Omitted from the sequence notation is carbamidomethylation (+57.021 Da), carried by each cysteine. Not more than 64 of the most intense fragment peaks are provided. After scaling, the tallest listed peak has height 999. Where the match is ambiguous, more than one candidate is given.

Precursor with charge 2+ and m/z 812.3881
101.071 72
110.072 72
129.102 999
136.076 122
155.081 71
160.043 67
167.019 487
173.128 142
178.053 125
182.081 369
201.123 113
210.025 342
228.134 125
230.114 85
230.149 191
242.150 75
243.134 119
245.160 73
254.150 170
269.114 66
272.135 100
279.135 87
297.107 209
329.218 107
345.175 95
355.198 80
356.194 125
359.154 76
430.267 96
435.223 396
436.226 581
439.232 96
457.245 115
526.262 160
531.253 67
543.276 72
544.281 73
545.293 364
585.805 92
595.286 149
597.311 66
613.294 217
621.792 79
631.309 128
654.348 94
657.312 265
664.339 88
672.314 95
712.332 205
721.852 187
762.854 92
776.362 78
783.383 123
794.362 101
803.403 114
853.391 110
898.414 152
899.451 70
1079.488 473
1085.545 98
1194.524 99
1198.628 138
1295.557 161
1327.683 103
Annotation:
mz,ion
182.08,y1+ +Y
297.11,y2+ +D
853.39,y7+
1079.49,y9+ +PE
1194.52,y10+ +D
1295.56,y11+ +T
712.33,y12++ +K
762.85,y13++ +T
201.12,b2+ +VT
329.22,b3+ +K
430.27,b4+ +T
545.29,b5+ +D
1085.55,b10+
543.28,b10++
1198.63,b11+ +I
664.34,b12++ +E
721.85,b13++ +D
173.13,a2+
345.18,int. KTD
355.20,int. PEK
654.35,int. PEKGEI
136.08,immonium Y
Top hit: VTKTDPEKGEIEDY
Assignment confidence: high
Modified residues: none | Formula: C70H110N16O28 | Calculated monoisotopic mass: 1622.7675 Da | Error: -3.6 ppm | Matched intensity: 34% | Protein: Polyribonucleotide nucleotidyltransferase 1, mitochondrial (PNPT1, Q8TCS8) | Species: Homo sapiens | Neutral mass: 1622.762 Da | Residues the ladder does not order: P6-E7, K8-E10

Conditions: Taxon: Homo sapiens. Conditions of this sample: material: prefrontal cortex, sarkosyl-insoluble filament extract; clinical group: FTLD-TDP type C; extract: sarkosyl-insoluble, chymotrypsin digest; fraction: 1. Protease used: chymotrypsin. Instrument: Q Exactive Plus (fragmentation by HCD).